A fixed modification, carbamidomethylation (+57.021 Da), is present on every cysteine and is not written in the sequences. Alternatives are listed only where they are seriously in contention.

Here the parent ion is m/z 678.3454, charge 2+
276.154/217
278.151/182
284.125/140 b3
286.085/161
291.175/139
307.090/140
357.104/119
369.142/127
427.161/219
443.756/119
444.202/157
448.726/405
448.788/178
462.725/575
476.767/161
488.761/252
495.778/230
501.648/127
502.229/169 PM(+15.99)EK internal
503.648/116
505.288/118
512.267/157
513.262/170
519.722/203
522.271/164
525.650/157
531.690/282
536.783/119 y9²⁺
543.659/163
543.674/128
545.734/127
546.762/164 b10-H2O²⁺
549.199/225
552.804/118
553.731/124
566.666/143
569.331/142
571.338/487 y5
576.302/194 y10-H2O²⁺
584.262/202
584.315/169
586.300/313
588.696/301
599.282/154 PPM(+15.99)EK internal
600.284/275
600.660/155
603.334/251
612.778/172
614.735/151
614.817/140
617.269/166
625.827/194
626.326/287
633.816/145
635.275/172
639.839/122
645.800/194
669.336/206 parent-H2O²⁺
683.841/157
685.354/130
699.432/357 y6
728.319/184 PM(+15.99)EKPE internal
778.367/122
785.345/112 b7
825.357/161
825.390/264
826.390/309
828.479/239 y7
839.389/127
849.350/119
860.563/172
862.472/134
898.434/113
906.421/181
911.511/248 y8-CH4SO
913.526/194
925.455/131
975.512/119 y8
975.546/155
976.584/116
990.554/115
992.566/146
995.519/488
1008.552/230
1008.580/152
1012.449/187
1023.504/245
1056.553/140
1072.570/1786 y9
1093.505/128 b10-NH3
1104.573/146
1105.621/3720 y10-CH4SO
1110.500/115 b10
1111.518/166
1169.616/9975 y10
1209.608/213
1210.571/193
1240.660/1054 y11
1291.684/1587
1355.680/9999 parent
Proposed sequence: DAPPM(+15.99)EKPEVVK
Estimated confidence: 99%
Mods: oxidation on M5
Calculated monoisotopic mass: 1354.6803 Da
Mass error: -3.0 ppm
Backbone bonds with an ion: 8 of 11
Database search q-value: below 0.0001
Taxon: Bos taurus
Observed mass: 1354.676 Da
Order not fixed by the main ion series: P8-V10, V11-K12

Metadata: The sample comes from Bos taurus. Conditions of this sample: material: pool of 4 embryos; time: blastocyst. The protein sample was treated with trypsin for digestion. Note that the instrument was timsTOF.